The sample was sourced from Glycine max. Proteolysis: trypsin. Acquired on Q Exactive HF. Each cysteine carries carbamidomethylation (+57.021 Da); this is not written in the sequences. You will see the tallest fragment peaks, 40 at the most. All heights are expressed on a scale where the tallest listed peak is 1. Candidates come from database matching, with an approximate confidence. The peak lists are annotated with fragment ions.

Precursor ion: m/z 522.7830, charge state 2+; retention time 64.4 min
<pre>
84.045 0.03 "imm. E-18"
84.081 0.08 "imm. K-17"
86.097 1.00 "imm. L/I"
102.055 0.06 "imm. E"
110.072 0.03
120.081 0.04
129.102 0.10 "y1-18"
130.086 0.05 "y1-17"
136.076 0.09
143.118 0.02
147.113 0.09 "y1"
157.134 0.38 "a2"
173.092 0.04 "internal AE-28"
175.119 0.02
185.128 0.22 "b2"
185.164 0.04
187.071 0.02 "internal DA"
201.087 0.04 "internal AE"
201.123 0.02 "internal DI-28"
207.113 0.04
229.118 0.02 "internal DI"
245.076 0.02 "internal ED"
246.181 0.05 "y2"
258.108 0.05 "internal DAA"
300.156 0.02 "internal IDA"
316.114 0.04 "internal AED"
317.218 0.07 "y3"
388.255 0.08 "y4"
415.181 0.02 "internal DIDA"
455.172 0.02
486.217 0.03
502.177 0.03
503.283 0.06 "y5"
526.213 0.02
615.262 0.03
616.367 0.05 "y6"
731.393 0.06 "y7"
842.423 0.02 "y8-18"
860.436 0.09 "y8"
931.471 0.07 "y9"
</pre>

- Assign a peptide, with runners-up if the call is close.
  LAEDIDAAVK (prob. 0.99)

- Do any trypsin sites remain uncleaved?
  No site was missed.

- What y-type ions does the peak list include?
  y1, y2, y3, y4, y5, y6, y7, y8 and y9.